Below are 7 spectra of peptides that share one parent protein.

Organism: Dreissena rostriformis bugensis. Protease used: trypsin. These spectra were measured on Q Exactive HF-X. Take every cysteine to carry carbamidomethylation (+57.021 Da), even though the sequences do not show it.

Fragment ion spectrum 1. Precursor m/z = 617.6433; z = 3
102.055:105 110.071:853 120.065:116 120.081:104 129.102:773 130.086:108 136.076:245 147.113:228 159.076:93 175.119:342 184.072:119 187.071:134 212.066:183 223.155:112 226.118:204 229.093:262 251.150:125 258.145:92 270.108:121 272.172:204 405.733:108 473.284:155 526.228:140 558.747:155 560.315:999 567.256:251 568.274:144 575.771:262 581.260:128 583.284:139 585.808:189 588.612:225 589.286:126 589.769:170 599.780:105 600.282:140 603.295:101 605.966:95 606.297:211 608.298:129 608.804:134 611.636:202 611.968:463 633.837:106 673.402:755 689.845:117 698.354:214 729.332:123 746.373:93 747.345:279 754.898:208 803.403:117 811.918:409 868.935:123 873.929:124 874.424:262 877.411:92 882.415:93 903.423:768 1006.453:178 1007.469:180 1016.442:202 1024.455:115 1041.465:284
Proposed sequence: NNNLERENGHLSGQLR (99%)
Fragment matches: 175.119: y1 | 473.284: y4 | 560.315: y5 | 673.402: y6 | 405.733: y7++ | 633.837: y11++ | 698.354: y12++ | 754.898: y13++ | 811.918: y14++ | 868.935: y15++ | 229.093: b2 | 1041.465: b9 | 589.769: b10++ | 689.845: y12-NH3++ | 803.403: y14-NH3++ | 212.066: b2-NH3 | 567.256: b5-H2O | 1024.455: b9-NH3 | 581.260: b10-NH3++ | 611.636: prec-H2O+++ | 611.968: prec-NH3+++ | 223.155: internal HL-CO | 251.150: internal HL | 258.145: internal LSG | 102.055: E immonium | 110.071: H immonium

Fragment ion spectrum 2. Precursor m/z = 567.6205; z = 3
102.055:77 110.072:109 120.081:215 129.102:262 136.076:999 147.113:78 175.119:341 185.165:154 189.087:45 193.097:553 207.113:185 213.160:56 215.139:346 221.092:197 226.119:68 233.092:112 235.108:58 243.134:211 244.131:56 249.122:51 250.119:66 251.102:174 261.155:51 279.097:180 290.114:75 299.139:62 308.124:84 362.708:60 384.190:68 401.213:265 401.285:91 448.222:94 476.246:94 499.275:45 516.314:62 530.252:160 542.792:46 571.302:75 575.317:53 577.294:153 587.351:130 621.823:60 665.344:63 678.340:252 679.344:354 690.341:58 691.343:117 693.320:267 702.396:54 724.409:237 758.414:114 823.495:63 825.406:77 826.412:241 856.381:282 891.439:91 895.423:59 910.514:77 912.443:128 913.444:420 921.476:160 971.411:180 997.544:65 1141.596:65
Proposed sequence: LEESTGSSSVHADLIR (99%)
Fragment matches: 175.119: y1 | 401.285: y3 | 516.314: y4 | 587.351: y5 | 724.409: y6 | 362.708: y6++ | 910.514: y8 | 997.544: y9 | 499.275: y9++ | 542.792: y10++ | 1141.596: y11 | 571.302: y11++ | 621.823: y12++ | 665.344: y13++ | 243.134: b2 | 215.139: a2 | 102.055: E immonium | 110.072: H immonium
Apparently also in the isolation window: GYSFTTTAER, 2+, precursor 566.76. Ions: 221.092: b2 | 308.124: b3 | 476.246: y4 | 577.294: y5 | 678.340: y6 | 825.406: y7 | 912.443: y8

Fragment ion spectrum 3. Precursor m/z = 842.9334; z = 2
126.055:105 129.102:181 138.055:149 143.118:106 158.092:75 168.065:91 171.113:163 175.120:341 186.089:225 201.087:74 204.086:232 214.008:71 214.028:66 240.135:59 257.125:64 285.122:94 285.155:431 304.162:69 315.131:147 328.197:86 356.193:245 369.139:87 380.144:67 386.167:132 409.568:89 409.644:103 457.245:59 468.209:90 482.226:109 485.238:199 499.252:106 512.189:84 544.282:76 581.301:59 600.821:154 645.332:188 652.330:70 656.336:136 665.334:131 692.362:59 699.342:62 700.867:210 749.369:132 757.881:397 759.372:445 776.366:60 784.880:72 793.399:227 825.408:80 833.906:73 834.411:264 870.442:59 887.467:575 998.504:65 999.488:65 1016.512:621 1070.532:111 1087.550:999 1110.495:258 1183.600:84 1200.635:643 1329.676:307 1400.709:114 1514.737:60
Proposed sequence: VANAELAEKNNNLER (99%)
Fragment matches: 175.120: y1 | 304.162: y2 | 645.332: y5 | 759.372: y6 | 887.467: y7 | 1016.512: y8 | 1087.550: y9 | 544.282: y9++ | 1200.635: y10 | 600.821: y10++ | 1329.676: y11 | 665.334: y11++ | 1400.709: y12 | 700.867: y12++ | 757.881: y13++ | 793.399: y14++ | 171.113: b2 | 285.155: b3 | 356.193: b4 | 485.238: b5 | 158.092: y1-NH3 | 870.442: y7-NH3 | 998.504: y8-H2O | 999.488: y8-NH3 | 1070.532: y9-NH3 | 1183.600: y10-NH3 | 656.336: y11-H2O++ | 749.369: y13-NH3++ | 784.880: y14-NH3++ | 468.209: b5-NH3 | 652.330: b7-NH3 | 143.118: a2 | 328.197: a4 | 186.089: internal AN | 201.087: internal AE | 257.125: internal ANA | 315.131: internal NAE | 386.167: internal ANAE

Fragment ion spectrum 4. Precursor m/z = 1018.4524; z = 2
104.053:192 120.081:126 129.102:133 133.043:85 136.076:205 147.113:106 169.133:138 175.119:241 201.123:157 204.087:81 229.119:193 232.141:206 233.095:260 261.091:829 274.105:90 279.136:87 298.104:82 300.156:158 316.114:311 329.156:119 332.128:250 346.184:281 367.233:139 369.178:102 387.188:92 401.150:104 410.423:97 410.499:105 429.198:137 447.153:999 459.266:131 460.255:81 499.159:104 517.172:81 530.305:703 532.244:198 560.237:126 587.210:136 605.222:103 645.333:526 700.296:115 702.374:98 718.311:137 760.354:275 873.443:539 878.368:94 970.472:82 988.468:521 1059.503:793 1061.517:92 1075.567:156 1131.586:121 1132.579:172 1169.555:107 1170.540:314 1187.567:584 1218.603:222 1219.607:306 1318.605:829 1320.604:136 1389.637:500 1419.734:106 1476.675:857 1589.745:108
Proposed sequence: MEADIAAM[Oxidation]QADLDDALNGR (99%)
Fragment matches: 175.119: y1 | 232.141: y2 | 346.184: y3 | 459.266: y4 | 530.305: y5 | 645.333: y6 | 760.354: y7 | 873.443: y8 | 988.468: y9 | 1059.503: y10 | 1187.567: y11 | 1476.675: y14 | 1589.745: y15 | 261.091: b2 | 332.128: b3 | 447.153: b4 | 560.237: b5 | 329.156: y3-NH3 | 1169.555: y11-H2O | 1170.540: y11-NH3 | 233.095: a2 | 532.244: a5 | 201.123: internal DI-CO | 229.119: internal DI | 298.104: internal EAD-H2O | 300.156: internal ADI | 316.114: internal EAD | 429.198: internal EADI | 104.053: M immonium

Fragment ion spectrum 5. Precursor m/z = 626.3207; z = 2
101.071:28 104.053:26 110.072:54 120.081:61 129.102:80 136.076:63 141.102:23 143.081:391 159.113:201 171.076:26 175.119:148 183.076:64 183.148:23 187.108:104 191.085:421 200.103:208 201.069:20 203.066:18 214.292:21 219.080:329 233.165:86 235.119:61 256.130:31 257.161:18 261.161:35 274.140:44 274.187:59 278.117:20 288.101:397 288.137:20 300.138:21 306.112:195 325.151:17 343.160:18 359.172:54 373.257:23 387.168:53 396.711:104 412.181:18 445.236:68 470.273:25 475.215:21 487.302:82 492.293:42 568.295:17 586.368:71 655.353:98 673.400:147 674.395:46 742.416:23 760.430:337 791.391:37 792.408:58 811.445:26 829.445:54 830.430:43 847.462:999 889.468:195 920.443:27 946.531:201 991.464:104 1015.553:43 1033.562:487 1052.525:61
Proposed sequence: SMSVSSSVNVVR (99%)
Fragment matches: 175.119: y1 | 274.187: y2 | 373.257: y3 | 487.302: y4 | 586.368: y5 | 673.400: y6 | 760.430: y7 | 847.462: y8 | 946.531: y9 | 1033.562: y10 | 219.080: b2 | 306.112: b3 | 257.161: y2-NH3 | 470.273: y4-NH3 | 742.416: y7-H2O | 829.445: y8-H2O | 830.430: y8-NH3 | 1015.553: y10-H2O | 201.069: b2-H2O | 288.101: b3-H2O | 387.168: b4-H2O | 191.085: a2 | 278.117: a3 | 159.113: internal SV-CO | 187.108: internal SV | 256.130: internal SVS-H2O | 274.140: internal SVS | 104.053: M immonium

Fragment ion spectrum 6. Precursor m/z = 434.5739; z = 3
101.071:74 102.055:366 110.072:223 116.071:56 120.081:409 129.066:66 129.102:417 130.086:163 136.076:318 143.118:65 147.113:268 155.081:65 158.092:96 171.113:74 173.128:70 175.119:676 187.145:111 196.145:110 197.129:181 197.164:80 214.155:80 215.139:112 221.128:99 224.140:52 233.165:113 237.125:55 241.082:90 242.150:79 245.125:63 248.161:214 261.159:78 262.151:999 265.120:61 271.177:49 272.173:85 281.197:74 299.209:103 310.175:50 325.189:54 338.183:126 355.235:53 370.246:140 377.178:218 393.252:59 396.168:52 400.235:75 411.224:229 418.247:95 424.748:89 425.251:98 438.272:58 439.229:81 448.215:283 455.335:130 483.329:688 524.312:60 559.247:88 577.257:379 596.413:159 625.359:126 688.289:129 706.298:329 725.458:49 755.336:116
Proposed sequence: KAVALIEEADSR (99%)
Fragment matches: 175.119: y1 | 262.151: y2 | 377.178: y3 | 448.215: y4 | 577.257: y5 | 706.298: y6 | 299.209: b3 | 370.246: b4 | 483.329: b5 | 596.413: b6 | 725.458: b7 | 158.092: y1-NH3 | 245.125: y2-NH3 | 559.247: y5-H2O | 688.289: y6-H2O | 281.197: b3-H2O | 233.165: b5-H2O++ | 455.335: a5 | 143.118: internal AV-CO | 171.113: internal AV | 242.150: internal AVA | 355.235: internal AVAL | 102.055: E immonium

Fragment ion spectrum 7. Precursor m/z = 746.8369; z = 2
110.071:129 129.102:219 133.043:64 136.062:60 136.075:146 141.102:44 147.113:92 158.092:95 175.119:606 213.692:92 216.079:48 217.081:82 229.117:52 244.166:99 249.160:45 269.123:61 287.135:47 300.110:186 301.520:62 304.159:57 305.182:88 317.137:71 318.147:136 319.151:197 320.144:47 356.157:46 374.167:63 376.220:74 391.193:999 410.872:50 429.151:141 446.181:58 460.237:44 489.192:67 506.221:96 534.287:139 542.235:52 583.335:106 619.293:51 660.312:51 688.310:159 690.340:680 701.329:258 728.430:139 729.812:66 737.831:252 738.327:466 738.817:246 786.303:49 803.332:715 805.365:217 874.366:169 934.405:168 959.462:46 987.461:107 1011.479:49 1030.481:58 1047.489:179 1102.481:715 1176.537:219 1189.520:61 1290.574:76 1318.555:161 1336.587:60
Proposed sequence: CRELEDALDSER (99%)
Fragment matches: 175.119: y1 | 304.159: y2 | 391.193: y3 | 506.221: y4 | 619.293: y5 | 690.340: y6 | 805.365: y7 | 934.405: y8 | 1047.489: y9 | 1176.537: y10 | 317.137: b2 | 446.181: b3 | 688.310: b5 | 803.332: b6 | 874.366: b7 | 987.461: b8 | 1102.481: b9 | 1189.520: b10 | 1318.555: b11 | 158.092: y1-NH3 | 287.135: y2-NH3 | 374.167: y3-NH3 | 489.192: y4-NH3 | 1030.481: y9-NH3 | 300.110: b2-NH3 | 429.151: b3-NH3 | 542.235: b4-NH3 | 786.303: b6-NH3 | 133.043: a1 | 660.312: a5 | 959.462: a8 | 737.831: prec-H2O++ | 738.327: prec-NH3++ | 217.081: internal SE | 229.117: internal LD

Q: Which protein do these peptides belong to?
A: Paramyosin (DPMN_112278, A0A9D4QQI0, Dreissena polymorpha).

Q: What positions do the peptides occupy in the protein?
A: CRELEDALDSER (37-48), LEESTGSSSVHADLIR (72-87), VANAELAEKNNNLER (408-422), NNNLERENGHLSGQLR (417-432), MEADIAAMQADLDDALNGR (653-671), KAVALIEEADSR (821-832), SMSVSSSVNVVR (848-859).

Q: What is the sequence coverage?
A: Residues covered: 96; residues in the protein: 868; coverage: 11%.